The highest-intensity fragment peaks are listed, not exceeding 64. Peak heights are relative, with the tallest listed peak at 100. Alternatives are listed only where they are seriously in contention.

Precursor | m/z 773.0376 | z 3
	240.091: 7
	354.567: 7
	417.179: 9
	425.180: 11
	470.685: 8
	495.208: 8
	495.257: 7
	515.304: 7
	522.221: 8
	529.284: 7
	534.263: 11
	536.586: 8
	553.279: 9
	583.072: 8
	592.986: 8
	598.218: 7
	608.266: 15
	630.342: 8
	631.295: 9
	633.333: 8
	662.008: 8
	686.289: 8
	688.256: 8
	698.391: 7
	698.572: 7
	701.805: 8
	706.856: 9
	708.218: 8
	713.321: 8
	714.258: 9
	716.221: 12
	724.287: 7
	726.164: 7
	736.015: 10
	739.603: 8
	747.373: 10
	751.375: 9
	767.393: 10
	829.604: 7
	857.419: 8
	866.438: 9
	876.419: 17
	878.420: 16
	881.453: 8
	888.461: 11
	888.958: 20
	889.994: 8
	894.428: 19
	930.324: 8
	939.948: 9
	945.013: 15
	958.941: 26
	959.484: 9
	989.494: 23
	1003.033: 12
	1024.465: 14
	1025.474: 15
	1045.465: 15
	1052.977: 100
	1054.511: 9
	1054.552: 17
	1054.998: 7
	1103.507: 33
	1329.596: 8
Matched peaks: 417.179 is int. VGME | 495.257 is y8^2+ | 522.221 is b10^2+ | 534.263 is y4 | 608.266 is b12^2+ | 633.333 is y5 | 747.373 is y6 | 876.419 is y7 | 894.428 is y16^2+ | 939.948 is b18-H2O^2+ | 958.941 is y17^2+ | 989.494 is y8 | 1024.465 is y18^2+ | 1052.977 is y19^2+
Best hit: LVGMEN[Deamidated]SSSHATLIENVLMDR
How sure: doubtful

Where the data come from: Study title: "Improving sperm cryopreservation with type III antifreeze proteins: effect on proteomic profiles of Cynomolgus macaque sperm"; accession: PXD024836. Sample conditions: organism: Macaca fascicularis; material: sperm. The sample was digested using trypsin. MS used: timsTOF Pro.